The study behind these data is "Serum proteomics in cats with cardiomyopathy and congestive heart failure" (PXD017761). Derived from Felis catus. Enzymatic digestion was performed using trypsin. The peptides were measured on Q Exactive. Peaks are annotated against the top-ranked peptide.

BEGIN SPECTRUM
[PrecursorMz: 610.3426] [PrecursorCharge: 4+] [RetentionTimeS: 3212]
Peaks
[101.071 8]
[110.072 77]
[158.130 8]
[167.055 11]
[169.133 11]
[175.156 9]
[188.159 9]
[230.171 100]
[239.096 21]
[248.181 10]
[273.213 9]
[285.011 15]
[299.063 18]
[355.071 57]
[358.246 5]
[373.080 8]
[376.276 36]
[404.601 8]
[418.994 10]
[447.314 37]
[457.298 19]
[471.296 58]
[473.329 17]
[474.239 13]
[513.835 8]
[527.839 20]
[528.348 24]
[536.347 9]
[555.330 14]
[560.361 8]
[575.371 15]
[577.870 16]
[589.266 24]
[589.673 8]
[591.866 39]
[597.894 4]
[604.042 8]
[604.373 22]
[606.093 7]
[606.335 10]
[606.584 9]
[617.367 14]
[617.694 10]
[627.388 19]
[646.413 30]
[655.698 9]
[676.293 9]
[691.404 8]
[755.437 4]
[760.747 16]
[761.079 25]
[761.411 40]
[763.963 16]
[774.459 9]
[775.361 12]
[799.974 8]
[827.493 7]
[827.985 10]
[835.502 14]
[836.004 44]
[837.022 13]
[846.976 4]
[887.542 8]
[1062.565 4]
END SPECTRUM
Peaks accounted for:
m/z 101.071: imm(Q)
m/z 110.072: imm(H)
m/z 230.171: tag ion
m/z 376.276: y1+
m/z 404.601: y6+++
m/z 473.329: y2+
m/z 474.239: b2+
m/z 528.348: y5++
m/z 555.330: y9+++
m/z 589.266: b3+
m/z 597.894: y6-NH3++
m/z 606.093: precursor-NH3++++
m/z 617.367: y11+++
m/z 655.698: y12+++
m/z 676.293: b4+
m/z 755.437: y8-NH3++
m/z 763.963: y8++
m/z 775.361: b5+
Call: (tmt)-EDN(deam)SVHWERPQK(tmt)PK(tmt) - 0.99
Modifications: a TMT 6/10/11-plex tag on the N-terminus, deamidation on N3, a TMT 6/10/11-plex tag on K12 and a TMT 6/10/11-plex tag on K14
Formula: C100[13C]12H175N26[15N]3O31
Calculated mass: 2437.3322 Da
Error: +3.7 ppm
Matched intensity: 34%
Backbone bonds with an ion: 9 of 13
Protein: Alpha-2-macroglobulin (A2M, A0ABI7YCN6)
Position in protein: 1167-1180
Species: Felis catus